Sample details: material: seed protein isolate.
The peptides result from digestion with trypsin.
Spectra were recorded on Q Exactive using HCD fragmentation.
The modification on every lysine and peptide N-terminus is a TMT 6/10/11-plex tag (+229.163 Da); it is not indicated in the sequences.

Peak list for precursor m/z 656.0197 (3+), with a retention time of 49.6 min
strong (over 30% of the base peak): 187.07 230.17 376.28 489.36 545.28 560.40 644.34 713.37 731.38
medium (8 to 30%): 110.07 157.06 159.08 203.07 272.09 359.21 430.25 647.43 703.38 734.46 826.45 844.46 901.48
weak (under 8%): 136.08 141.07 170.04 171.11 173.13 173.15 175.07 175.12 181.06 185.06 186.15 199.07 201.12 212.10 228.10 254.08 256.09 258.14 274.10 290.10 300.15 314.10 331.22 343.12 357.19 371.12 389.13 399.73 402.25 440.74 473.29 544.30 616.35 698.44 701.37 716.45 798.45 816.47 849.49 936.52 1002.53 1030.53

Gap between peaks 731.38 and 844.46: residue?
Observed 113.08, residue mass 113.08, matched to leucine or isoleucine (L/I).

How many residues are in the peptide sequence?
The peptide is 15 residues long.

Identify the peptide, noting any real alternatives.
1. EADVSIGESDSSALK, probability 0.99

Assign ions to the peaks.
141.07 SA-H2O internal
157.06 SS-H2O internal
159.08 SA internal
171.11 IG internal
173.13 SI-CO internal
175.07 SS internal
185.06 SD-H2O internal
187.07 AD internal
201.12 SI internal
203.07 SD internal
230.17 tag ion
256.09 GES-H2O internal
258.14 SIG internal
272.09 SDS-H2O internal
274.10 GES internal
290.10 SDS internal
300.15 IGE internal
331.22 a1
359.21 b1
376.28 y1
389.13 GESD internal
402.25 a2
430.25 b2
489.36 y2
545.28 b3
560.40 y3
616.35 a4
644.34 b4
647.43 y4
703.38 a5
713.37 b5-H2O
716.45 y5-H2O
731.38 b5
734.46 y5
816.47 a6
826.45 b6-H2O
844.46 b6
849.49 y6
901.48 b7
936.52 y7
1002.53 a8
1030.53 b8